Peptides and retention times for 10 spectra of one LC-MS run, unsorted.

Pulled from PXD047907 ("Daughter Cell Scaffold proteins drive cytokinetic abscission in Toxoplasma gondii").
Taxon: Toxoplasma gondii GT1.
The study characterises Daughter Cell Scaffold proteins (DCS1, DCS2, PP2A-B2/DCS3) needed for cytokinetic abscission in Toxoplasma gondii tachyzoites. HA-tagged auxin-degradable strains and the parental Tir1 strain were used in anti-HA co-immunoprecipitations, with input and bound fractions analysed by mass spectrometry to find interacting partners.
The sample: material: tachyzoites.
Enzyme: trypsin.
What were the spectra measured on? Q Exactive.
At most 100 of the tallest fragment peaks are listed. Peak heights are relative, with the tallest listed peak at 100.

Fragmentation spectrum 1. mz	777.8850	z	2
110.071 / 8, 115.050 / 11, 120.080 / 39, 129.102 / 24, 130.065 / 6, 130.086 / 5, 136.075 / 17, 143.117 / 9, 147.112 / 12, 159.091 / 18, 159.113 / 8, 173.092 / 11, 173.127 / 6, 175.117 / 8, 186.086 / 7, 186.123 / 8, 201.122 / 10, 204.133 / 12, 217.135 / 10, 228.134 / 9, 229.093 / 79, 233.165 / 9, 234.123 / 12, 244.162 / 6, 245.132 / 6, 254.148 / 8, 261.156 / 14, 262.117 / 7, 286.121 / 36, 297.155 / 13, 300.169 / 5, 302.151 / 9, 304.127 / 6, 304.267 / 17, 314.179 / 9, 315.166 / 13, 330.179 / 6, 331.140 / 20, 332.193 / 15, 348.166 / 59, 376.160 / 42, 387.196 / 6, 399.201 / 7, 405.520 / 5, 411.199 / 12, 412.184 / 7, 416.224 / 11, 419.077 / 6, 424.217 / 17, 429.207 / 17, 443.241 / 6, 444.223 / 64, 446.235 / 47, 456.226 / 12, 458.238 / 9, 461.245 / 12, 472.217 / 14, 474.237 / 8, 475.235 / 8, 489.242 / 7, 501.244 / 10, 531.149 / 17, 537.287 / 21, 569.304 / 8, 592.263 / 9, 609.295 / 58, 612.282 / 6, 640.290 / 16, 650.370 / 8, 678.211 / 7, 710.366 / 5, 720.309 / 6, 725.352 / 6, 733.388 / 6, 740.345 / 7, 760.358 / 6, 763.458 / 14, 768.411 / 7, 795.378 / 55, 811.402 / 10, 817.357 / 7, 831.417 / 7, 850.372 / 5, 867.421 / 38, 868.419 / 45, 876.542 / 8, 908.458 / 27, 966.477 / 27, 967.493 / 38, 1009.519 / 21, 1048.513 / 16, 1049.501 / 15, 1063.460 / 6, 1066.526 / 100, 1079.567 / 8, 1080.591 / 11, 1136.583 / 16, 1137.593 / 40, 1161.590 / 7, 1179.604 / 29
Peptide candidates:
#1 GGNFIGTLWYNQGK 0.99
Peak annotations: 115.05 -> b2, 120.08 -> imm(F), 129.10 -> y1-H2O, 130.09 -> y1-NH3, 136.08 -> imm(Y), 147.11 -> y1, 159.09 -> imm(W), 186.09 -> internal-QG, 186.12 -> y2-H2O, 204.13 -> y2, 229.09 -> b3, 234.12 -> internal-NF-CO, 262.12 -> internal-NF, 300.17 -> internal-LW, 314.18 -> y3-H2O, 315.17 -> y3-NH3, 332.19 -> y3, 348.17 -> a4, 376.16 -> b4, 429.21 -> y4-NH3, 446.24 -> y4, 458.24 -> internal-GTLW, 461.25 -> a5, 472.22 -> b5-NH3, 489.24 -> b5, 592.26 -> y5-NH3, 609.30 -> y5, 795.38 -> y6, 908.46 -> y7, 1048.51 -> y9-H2O, 1049.50 -> y9-NH3, 1066.53 -> y9, 1161.59 -> y10-H2O, 1179.60 -> y10
tR = 42.7 min

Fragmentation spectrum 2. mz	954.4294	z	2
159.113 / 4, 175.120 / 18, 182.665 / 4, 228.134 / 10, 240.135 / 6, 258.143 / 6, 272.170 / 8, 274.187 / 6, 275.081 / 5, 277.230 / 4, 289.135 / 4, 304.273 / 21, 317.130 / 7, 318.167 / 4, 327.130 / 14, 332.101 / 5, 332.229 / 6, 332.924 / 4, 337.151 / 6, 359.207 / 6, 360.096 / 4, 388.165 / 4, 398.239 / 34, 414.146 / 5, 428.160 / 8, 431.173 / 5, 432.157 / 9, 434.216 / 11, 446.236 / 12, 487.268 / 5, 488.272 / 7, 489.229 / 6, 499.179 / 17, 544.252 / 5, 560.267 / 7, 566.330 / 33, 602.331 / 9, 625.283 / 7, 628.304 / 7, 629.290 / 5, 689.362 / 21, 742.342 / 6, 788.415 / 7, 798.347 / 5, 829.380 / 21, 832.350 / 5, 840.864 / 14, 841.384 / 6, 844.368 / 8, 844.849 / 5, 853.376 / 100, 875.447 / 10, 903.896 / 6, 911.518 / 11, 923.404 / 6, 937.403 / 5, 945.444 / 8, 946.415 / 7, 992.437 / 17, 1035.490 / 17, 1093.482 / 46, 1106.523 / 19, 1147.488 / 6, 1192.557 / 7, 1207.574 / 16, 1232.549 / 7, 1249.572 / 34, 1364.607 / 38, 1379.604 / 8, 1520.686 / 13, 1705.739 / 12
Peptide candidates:
#1 TTPGGDGDTAC(+57.02)SVSGVSSPR 0.99
Peak annotations: 175.12 -> y1, 272.17 -> y2, 327.13 -> internal-PGGD, 359.21 -> y3, 446.24 -> y4, 499.18 -> internal-PGGDGD, 602.33 -> y6, 689.36 -> y7, 788.42 -> y8, 844.37 -> y18-H2O^2, 844.85 -> y18-NH3^2, 853.38 -> y18^2, 875.45 -> y9, 903.90 -> y19^2, 1035.49 -> y10, 1106.52 -> y11, 1207.57 -> y12, 1379.60 -> y14, 1705.74 -> y18
tR = 24.5 min

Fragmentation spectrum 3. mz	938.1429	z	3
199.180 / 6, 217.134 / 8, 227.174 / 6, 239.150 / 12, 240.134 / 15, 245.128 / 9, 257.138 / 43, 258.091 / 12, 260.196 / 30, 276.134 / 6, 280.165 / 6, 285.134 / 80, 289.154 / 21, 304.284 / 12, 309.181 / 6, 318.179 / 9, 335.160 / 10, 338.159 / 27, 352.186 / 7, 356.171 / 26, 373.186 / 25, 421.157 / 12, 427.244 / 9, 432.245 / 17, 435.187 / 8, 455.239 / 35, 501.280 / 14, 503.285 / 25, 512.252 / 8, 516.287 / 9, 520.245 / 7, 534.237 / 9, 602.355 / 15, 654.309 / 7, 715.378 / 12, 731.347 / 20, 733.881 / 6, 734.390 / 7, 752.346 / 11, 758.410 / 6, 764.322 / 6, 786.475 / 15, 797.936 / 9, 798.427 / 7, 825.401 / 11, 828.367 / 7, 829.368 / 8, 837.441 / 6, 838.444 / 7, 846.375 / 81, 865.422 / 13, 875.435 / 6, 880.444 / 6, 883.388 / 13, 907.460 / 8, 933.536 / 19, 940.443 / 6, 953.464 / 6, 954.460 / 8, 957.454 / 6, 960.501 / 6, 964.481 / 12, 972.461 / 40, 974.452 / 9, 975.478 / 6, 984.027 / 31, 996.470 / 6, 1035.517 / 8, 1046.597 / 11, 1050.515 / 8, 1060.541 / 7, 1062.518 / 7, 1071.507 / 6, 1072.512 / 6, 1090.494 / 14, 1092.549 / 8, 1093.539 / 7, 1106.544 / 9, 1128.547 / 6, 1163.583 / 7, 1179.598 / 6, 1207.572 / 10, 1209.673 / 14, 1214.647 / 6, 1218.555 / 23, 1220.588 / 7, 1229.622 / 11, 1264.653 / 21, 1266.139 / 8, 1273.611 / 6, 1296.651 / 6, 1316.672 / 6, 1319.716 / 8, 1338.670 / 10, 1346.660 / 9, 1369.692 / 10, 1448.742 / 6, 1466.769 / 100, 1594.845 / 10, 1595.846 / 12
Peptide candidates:
#1 HFAVFEDPFQKPC(+57.02)YLFALVAGDLK 0.99
Peak annotations: 217.13 -> internal-PF-CO, 245.13 -> internal-PF, 257.14 -> a2, 258.09 -> internal-PC(+57.02), 260.20 -> y2, 276.13 -> internal-FQ, 285.13 -> b2, 318.18 -> internal-FAV, 338.16 -> b3-H2O, 356.17 -> b3, 373.19 -> internal-PFQ, 427.24 -> a4, 432.25 -> y4, 455.24 -> b4, 501.28 -> internal-PFQK, 503.29 -> y5, 534.24 -> internal-PC(+57.02)YL, 602.36 -> y6, 731.35 -> b6, 733.88 -> y13^2, 752.35 -> internal-PC(+57.02)YLFA, 786.48 -> y8, 797.94 -> y14^2, 828.37 -> b7-H2O, 846.38 -> b7, 933.54 -> y9, 940.44 -> b15^2, 984.03 -> y17^2, 1090.49 -> b9, 1179.60 -> y20^2, 1209.67 -> y11, 1218.56 -> b10, 1264.65 -> y22^2, 1346.66 -> b11, 1369.69 -> y12, 1448.74 -> y13-H2O, 1466.77 -> y13, 1594.85 -> y14, 1595.85 -> y14 M+1
tR = 56.0 min

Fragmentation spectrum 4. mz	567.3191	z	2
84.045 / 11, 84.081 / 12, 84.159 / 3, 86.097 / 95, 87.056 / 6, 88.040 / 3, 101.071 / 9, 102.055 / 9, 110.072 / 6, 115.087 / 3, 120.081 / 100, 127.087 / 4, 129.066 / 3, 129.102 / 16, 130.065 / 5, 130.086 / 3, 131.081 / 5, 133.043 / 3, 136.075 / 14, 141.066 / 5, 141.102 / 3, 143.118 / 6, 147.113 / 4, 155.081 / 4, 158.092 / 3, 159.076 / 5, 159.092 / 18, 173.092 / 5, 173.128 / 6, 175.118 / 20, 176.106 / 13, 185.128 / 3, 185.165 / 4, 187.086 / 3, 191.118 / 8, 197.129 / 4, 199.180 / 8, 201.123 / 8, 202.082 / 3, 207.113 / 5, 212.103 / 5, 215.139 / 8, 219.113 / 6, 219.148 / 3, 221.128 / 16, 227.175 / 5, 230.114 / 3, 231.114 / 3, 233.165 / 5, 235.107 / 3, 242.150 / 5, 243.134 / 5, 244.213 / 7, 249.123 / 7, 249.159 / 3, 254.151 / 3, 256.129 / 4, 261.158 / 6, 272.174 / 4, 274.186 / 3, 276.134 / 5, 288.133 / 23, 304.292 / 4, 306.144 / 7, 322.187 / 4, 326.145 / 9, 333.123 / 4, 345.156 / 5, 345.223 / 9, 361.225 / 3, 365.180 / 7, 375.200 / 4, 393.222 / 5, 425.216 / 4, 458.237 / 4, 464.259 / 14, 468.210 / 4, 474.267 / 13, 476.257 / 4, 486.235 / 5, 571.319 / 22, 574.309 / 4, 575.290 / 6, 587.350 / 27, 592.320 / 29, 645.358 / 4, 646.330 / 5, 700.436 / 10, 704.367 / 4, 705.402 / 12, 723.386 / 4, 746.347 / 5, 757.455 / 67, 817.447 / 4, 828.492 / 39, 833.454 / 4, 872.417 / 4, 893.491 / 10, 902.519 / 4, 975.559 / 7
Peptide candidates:
#1 ASFAGLLEAVR 0.99
Peak annotations: 84.05 -> imm(E-H2O), 86.10 -> imm(L/I), 101.07 -> internal-AG-CO, 102.06 -> imm(E), 120.08 -> imm(F), 129.07 -> internal-AG, 131.08 -> a2, 141.07 -> b2-H2O, 158.09 -> y1-NH3, 159.08 -> b2, 175.12 -> y1, 191.12 -> internal-FA-CO, 199.18 -> internal-LL-CO, 207.11 -> internal-SF-CO, 215.14 -> internal-LE-CO, 219.11 -> internal-FA, 227.18 -> internal-LL, 235.11 -> internal-SF, 242.15 -> internal-AGL, 243.13 -> internal-LE, 274.19 -> y2, 276.13 -> internal-FAG, 288.13 -> b3-H2O, 306.14 -> b3, 345.22 -> y3, 474.27 -> y4, 587.35 -> y5, 700.44 -> y6, 757.46 -> y7, 828.49 -> y8, 975.56 -> y9
tR = 43.1 min

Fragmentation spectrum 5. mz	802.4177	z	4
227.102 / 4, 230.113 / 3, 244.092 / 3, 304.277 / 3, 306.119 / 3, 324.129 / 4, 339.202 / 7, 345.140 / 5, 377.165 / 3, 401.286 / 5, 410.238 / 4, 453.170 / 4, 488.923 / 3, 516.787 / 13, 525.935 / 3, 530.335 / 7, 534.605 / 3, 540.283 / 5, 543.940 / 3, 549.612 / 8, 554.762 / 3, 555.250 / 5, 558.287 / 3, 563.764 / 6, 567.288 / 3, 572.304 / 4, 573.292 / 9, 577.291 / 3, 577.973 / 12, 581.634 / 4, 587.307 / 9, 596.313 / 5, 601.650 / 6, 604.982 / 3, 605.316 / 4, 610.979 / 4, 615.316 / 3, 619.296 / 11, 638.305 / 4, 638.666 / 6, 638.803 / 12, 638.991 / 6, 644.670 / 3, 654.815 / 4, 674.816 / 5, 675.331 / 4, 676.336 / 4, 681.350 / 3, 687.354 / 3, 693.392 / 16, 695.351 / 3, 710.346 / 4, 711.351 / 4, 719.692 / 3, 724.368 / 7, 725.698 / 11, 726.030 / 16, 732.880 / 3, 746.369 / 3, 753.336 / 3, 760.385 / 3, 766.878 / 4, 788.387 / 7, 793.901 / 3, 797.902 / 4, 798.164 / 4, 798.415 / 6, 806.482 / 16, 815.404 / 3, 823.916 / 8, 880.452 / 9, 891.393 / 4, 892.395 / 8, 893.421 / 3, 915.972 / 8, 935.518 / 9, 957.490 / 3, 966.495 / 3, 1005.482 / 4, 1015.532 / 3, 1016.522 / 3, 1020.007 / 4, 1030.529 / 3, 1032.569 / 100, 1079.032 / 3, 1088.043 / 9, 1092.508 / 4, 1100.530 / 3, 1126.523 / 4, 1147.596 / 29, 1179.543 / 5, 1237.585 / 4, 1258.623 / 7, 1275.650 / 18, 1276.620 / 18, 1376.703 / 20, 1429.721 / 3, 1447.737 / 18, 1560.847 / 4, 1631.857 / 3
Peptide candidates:
#1 HGEEGSRPTGTKPLQALATQDPELYELLR 0.99
Peak annotations: 227.10 -> internal-PE, 230.11 -> internal-TQ, 244.09 -> internal-QD, 306.12 -> b3-H2O, 324.13 -> b3, 339.20 -> internal-PLQ, 345.14 -> internal-TQD, 377.17 -> b7^2, 401.29 -> y3, 410.24 -> internal-PLQA, 453.17 -> b4, 516.79 -> y8^2, 525.94 -> b15^3, 530.34 -> y4, 549.61 -> b16^3, 555.25 -> b11^2, 587.31 -> b17^3, 610.98 -> b18^3, 619.30 -> b12^2, 644.67 -> b19^3, 687.35 -> b20^3, 693.39 -> y5, 724.37 -> b14^2, 725.70 -> b21^3, 726.03 -> b21^3 M+1, 753.34 -> b7, 788.39 -> b15^2, 797.90 -> precursor-H2O^4, 798.16 -> precursor-NH3^4, 798.42 -> precursor-NH3^4 M+1, 806.48 -> y6, 815.40 -> b16-NH3^2, 823.92 -> b16^2, 880.45 -> b17^2, 915.97 -> b18^2, 935.52 -> y7, 957.49 -> b19-H2O^2, 966.50 -> b19^2, 1015.53 -> y8-NH3, 1030.53 -> b20^2, 1032.57 -> y8, 1079.03 -> b21-H2O^2, 1088.04 -> b21^2, 1147.60 -> y9, 1237.59 -> b12, 1258.62 -> y10-NH3, 1275.65 -> y10, 1376.70 -> y11, 1429.72 -> b14-H2O, 1447.74 -> b14, 1560.85 -> y13, 1631.86 -> y14
tR = 41.8 min

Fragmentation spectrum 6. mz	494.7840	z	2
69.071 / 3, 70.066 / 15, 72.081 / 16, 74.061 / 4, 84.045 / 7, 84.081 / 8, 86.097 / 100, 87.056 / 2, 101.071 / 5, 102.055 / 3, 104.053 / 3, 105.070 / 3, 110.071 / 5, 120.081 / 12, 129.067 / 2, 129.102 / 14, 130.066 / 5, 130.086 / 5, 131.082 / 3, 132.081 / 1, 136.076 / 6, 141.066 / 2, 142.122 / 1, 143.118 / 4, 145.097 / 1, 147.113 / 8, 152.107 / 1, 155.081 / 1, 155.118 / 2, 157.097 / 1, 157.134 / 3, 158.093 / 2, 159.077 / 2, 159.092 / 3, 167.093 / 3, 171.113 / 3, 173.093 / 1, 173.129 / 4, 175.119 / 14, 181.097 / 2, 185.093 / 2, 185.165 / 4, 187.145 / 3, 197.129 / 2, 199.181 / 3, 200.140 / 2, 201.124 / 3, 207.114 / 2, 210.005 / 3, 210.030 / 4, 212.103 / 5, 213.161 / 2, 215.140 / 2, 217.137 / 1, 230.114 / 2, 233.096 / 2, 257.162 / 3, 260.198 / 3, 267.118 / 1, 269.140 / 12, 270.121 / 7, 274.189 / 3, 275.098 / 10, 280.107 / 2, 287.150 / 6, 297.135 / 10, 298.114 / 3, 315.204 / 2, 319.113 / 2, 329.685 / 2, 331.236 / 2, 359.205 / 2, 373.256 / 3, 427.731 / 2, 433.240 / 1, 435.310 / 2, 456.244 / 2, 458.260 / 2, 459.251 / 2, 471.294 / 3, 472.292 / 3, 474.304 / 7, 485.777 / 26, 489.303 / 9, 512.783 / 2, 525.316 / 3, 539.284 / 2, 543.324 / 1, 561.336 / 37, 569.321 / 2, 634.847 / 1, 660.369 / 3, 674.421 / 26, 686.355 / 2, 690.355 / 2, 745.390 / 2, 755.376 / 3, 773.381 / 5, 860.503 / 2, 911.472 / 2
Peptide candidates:
#1 QWISTVVR 0.99
Peak annotations: 72.08 -> imm(V), 74.06 -> imm(T), 84.05 -> imm(Q-NH3), 86.10 -> imm(L/I), 101.07 -> a1, 158.09 -> y1-NH3, 159.09 -> imm(W), 173.13 -> internal-IS-CO, 175.12 -> y1, 201.12 -> internal-IS, 257.16 -> y2-NH3, 274.19 -> y2, 287.15 -> a2, 297.14 -> b2-H2O, 373.26 -> y3, 474.30 -> y4, 485.78 -> precursor-H2O^2, 543.32 -> y5-H2O, 561.34 -> y5, 674.42 -> y6, 860.50 -> y7
tR = 32.3 min

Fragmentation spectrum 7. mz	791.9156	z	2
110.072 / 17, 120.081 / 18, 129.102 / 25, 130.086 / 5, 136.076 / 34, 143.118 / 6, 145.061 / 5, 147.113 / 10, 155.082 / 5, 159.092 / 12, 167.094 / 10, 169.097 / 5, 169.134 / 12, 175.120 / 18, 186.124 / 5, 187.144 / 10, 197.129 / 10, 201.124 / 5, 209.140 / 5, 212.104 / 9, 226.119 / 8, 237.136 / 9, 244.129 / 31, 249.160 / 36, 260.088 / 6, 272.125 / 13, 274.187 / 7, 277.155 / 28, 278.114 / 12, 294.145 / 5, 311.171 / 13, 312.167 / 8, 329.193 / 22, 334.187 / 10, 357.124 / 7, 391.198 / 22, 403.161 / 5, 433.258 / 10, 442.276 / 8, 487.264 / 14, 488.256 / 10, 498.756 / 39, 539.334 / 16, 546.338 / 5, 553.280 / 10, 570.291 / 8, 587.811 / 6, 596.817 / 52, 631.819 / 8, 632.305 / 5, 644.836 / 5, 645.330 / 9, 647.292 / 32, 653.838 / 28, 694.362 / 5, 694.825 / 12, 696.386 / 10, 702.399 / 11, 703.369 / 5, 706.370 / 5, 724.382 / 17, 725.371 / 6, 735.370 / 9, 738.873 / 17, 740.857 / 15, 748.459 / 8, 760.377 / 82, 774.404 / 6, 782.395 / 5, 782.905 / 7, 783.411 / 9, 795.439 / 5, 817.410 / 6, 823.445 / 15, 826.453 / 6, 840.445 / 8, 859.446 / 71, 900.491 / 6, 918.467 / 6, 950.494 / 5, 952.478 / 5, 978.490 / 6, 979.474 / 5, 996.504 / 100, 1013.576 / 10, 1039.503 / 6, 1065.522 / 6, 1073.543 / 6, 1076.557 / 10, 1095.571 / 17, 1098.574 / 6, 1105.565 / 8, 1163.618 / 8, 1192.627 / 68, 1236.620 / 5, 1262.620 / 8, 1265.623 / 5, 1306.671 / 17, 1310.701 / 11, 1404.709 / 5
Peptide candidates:
#1 LYNPVHVLC(+57.02)GTPGR 0.99
Peak annotations: 110.07 -> imm(H), 136.08 -> imm(Y), 155.08 -> internal-PG, 169.13 -> internal-PV-CO, 175.12 -> y1, 197.13 -> internal-PV, 209.14 -> internal-VH-CO, 212.10 -> internal-NP, 237.14 -> internal-VH, 249.16 -> a2, 277.16 -> b2, 278.11 -> internal-YN, 311.17 -> internal-NPV, 312.17 -> y3-NH3, 329.19 -> y3, 334.19 -> internal-PVH, 391.20 -> b3, 433.26 -> internal-PVHV, 487.26 -> y5, 488.26 -> b4, 498.76 -> y9^2, 546.34 -> internal-PVHVL, 570.29 -> b5-NH3, 587.81 -> y11-H2O^2, 596.82 -> y11^2, 644.84 -> y12-H2O^2, 645.33 -> y12-NH3^2, 647.29 -> y6, 653.84 -> y12^2, 696.39 -> a6, 706.37 -> b6-H2O, 724.38 -> b6, 735.37 -> y13^2, 760.38 -> y7, 782.91 -> precursor-H2O^2, 783.41 -> precursor-H2O^2 M+1, 823.45 -> b7, 859.45 -> y8, 978.49 -> y9-H2O, 979.47 -> y9-NH3, 996.50 -> y9, 1095.57 -> y10, 1192.63 -> y11, 1236.62 -> b11-H2O, 1306.67 -> y12
tR = 32.6 min

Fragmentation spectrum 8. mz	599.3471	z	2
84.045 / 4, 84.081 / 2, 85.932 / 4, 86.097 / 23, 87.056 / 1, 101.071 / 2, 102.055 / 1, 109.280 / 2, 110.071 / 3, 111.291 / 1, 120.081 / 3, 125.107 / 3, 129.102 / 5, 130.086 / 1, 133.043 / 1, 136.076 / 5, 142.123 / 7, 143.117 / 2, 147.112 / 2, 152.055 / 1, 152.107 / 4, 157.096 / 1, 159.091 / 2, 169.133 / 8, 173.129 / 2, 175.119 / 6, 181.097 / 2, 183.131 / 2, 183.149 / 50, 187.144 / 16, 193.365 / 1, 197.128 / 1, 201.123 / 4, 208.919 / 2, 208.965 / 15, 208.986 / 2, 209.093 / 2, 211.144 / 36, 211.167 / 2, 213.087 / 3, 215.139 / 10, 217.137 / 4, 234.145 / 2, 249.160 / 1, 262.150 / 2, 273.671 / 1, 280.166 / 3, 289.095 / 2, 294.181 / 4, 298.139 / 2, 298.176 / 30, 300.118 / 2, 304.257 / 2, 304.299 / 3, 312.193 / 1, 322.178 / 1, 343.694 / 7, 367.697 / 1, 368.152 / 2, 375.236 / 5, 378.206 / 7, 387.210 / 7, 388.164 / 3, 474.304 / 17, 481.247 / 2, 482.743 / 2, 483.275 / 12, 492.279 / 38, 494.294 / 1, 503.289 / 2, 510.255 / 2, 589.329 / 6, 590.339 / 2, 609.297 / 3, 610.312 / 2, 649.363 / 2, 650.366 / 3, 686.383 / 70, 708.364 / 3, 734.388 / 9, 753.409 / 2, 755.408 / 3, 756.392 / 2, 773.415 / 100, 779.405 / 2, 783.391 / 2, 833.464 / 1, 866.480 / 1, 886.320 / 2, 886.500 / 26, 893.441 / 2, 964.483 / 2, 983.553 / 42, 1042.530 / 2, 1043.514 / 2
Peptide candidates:
#1 LTPLSPDVISR 0.99
Peak annotations: 86.10 -> imm(L/I), 173.13 -> internal-LS-CO, 175.12 -> y1, 183.15 -> internal-PL-CO, 187.14 -> a2, 197.13 -> b2-H2O, 201.12 -> internal-LS, 211.14 -> internal-PL, 213.09 -> internal-PD, 215.14 -> b2, 262.15 -> y2, 280.17 -> internal-PLS-H2O, 294.18 -> b3-H2O, 298.18 -> internal-PLS, 300.12 -> internal-SPD, 312.19 -> b3, 343.69 -> y6^2, 375.24 -> y3, 378.21 -> y7-H2O^2, 387.21 -> y7^2, 474.30 -> y4, 483.28 -> y9-H2O^2, 492.28 -> y9^2, 494.29 -> b5-H2O, 510.26 -> internal-PLSPD, 589.33 -> y5, 590.34 -> precursor-H2O^2, 686.38 -> y6, 755.41 -> y7-H2O, 756.39 -> y7-NH3, 773.42 -> y7, 886.50 -> y8, 983.55 -> y9
tR = 35.6 min

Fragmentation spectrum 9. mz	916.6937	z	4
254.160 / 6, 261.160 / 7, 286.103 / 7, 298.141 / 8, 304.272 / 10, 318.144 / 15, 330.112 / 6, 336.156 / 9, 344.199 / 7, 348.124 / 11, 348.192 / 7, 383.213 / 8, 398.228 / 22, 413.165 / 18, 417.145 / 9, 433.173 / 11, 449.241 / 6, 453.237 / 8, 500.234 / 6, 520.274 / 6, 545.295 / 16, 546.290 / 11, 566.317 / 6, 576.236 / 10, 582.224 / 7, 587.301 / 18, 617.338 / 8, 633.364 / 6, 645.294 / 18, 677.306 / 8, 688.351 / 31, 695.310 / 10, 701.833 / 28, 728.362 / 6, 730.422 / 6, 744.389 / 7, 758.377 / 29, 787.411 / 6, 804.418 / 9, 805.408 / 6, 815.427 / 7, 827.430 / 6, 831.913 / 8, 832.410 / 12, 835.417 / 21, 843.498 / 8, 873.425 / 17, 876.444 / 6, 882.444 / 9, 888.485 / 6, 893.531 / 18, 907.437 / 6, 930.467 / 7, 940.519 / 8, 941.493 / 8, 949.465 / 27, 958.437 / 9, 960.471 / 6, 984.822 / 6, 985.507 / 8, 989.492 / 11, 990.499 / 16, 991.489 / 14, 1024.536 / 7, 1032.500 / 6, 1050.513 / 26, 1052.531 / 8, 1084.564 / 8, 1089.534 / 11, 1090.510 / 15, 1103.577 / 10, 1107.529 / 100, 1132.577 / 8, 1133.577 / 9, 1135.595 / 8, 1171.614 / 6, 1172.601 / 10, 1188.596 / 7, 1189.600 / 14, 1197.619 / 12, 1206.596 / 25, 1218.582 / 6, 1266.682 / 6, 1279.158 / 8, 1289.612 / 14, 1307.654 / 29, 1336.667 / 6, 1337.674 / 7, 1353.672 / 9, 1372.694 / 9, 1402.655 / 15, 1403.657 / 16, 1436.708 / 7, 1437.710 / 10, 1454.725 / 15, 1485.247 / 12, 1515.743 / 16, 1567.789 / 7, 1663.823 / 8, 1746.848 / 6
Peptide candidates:
#1 MDTSFLPEADYPERPYAILFTVGTNFTGFHAR 0.99
Peak annotations: 254.16 -> internal-RP, 261.16 -> internal-FL, 298.14 -> internal-PEA, 318.14 -> internal-TSF-H2O, 330.11 -> b3-H2O, 336.16 -> internal-TSF, 348.12 -> b3, 348.19 -> internal-SFL, 383.21 -> y3, 413.17 -> internal-PEAD, 417.15 -> b4-H2O, 449.24 -> internal-TSFL, 582.22 -> b5, 587.30 -> y5, 677.31 -> b6-H2O, 688.35 -> y6, 695.31 -> b6, 835.42 -> y7, 949.47 -> y8, 990.50 -> y26^3, 1032.50 -> y9-H2O, 1050.51 -> y9, 1084.56 -> y19^2, 1089.53 -> y10-H2O, 1090.51 -> y10-NH3, 1107.53 -> y10, 1188.60 -> y11-H2O, 1197.62 -> y21^2, 1206.60 -> y11, 1279.16 -> y22^2, 1307.65 -> y12, 1336.67 -> y23^2, 1436.71 -> y25^2, 1437.71 -> y13-NH3, 1454.73 -> y13, 1485.25 -> y26^2, 1567.79 -> y14
tR = 55.7 min

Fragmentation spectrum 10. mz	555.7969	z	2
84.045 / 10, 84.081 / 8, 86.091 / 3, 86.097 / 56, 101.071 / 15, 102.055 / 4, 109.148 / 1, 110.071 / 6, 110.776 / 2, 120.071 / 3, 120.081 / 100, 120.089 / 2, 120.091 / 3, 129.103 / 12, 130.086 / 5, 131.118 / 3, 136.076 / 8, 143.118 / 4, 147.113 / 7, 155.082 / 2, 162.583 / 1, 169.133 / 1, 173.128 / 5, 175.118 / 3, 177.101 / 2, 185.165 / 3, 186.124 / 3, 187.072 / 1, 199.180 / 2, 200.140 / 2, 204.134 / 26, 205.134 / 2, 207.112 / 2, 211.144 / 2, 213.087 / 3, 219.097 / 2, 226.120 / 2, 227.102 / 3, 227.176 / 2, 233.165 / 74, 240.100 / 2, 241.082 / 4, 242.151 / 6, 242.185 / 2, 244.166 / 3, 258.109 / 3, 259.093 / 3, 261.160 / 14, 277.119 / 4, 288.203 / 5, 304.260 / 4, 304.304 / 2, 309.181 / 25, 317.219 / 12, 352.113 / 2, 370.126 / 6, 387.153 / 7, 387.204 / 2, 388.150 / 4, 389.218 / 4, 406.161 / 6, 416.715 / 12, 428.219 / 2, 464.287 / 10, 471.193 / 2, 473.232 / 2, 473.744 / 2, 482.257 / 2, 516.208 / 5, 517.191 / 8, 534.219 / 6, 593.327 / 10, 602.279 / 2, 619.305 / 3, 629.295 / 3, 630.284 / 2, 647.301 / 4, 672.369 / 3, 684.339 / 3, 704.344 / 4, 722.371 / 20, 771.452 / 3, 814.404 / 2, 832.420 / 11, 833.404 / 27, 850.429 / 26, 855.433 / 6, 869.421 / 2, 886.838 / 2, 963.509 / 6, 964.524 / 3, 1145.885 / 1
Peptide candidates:
#1 FLQEEFIGK 0.99
Peak annotations: 84.05 -> imm(E-H2O), 84.08 -> imm(K-NH3), 86.10 -> imm(L/I), 101.07 -> imm(Q), 102.06 -> imm(E), 120.08 -> imm(F), 129.10 -> y1-H2O, 130.09 -> y1-NH3, 147.11 -> y1, 186.12 -> y2-H2O, 204.13 -> y2, 233.17 -> a2, 240.10 -> internal-QE-H2O, 241.08 -> internal-EE-H2O, 242.15 -> internal-LQ, 258.11 -> internal-QE, 259.09 -> internal-EE, 261.16 -> b2, 277.12 -> internal-EF, 317.22 -> y3, 387.15 -> internal-QEE, 388.15 -> internal-EEF-H2O, 389.22 -> b3, 406.16 -> internal-EEF, 416.72 -> y7-H2O^2, 464.29 -> y4, 473.74 -> y8-NH3^2, 482.26 -> y8^2, 534.22 -> internal-QEEF, 593.33 -> y5, 619.31 -> a5, 629.30 -> b5-H2O, 630.28 -> b5-NH3, 647.30 -> b5, 722.37 -> y6, 832.42 -> y7-H2O, 833.40 -> y7-NH3, 850.43 -> y7, 963.51 -> y8
tR = 36.0 min